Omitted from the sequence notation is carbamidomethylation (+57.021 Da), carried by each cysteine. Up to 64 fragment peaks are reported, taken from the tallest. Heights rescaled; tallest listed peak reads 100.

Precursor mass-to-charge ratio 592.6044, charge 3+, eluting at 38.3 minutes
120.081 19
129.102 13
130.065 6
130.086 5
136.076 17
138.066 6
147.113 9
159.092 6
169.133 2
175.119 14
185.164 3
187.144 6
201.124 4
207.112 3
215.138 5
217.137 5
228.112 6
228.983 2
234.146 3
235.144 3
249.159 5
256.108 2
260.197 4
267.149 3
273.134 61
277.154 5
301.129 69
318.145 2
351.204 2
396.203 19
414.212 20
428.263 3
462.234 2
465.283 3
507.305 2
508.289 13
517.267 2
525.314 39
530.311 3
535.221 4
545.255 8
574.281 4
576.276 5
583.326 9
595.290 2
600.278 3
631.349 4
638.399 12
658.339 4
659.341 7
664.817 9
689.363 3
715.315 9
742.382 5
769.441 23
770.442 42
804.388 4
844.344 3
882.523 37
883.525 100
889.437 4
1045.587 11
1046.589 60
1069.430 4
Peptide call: REQWDEQDINWEK (confidence 90%)
Mods: none
Chemical formula: C77H110N22O27
Error: +0.2 ppm
Matched intensity: 13%
Bonds covered: 7 of 12
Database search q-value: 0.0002
Residues the ladder does not order: R1-Q3, W4-D5, E6-Q7, W11-E12
Explained peaks:
* 129.102 = y1-H2O+
* 130.086 = y1-NH3+
* 147.113 = y1+
* 159.092 = imm W
* 396.203 = b3-H2O+
* 414.212 = b3+
* 462.234 = y3+
* 535.221 = b8-H2O++
* 576.276 = y4+
* 689.363 = y5+
* 715.315 = b5+
* 804.388 = y6+
* 1069.430 = b8-H2O+

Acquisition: The sample: organism: Metallosphaera javensis and Candidatus Micrarchaeota ARM-1; material: whole cells; treatment: co-culture with symbiont ARM-1. The proteins had been digested by trypsin. Acquired on Orbitrap Exploris 480 with HCD.